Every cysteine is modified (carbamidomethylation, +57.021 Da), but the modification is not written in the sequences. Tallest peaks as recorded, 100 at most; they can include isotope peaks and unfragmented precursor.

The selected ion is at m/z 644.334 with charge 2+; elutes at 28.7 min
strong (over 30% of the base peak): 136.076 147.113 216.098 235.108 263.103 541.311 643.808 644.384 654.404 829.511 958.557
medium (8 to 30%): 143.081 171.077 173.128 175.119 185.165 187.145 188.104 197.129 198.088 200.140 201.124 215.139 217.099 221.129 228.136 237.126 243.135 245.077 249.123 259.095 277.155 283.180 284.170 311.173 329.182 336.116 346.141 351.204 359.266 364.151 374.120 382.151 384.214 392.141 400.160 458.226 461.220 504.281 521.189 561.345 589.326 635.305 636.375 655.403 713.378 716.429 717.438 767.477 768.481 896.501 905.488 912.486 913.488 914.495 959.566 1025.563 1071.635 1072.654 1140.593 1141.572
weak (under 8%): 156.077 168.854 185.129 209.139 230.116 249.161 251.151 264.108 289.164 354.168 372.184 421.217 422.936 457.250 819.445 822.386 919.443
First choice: FDEELLGSLHK
Confidence: 99%
Alternatives: none found
PTMs: none | Elemental formula: C58H90N14O19 | Calculated monoisotopic mass: 1286.6507 Da | Measured neutral mass: 1286.653 Da
Fragment assignments: 147.113 y1, 235.108 a2, 263.103 b2, 264.108 b2 M+1, 284.170 y2, 364.151 a3, 374.120 int DEE, 392.141 b3, 504.281 y9-H2O++, 521.189 b4, 541.311 y5, 636.375 y6-H2O, 654.404 y6, 655.403 y6 M+1, 767.477 y7, 768.481 y7 M+1, 1025.563 y9, 1140.593 y10
Likely co-fragmented peptide: NTLELSNGVIVK, 2+, precursor 643.87. Ions: 216.098 b2, 329.182 b3, 359.266 y3, 458.226 b4, 716.429 y7, 829.511 y8, 958.557 y9, 1071.635 y10

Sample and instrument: Sample details: organism: Plasmodium falciparum; strain: NF54; extract: streptavidin pull-down of biotinylated proteins; method: nanoLC-MS/MS Orbitrap Exploris 480 DDA positive mode. The digestion used trypsin. Fragmented using HCD.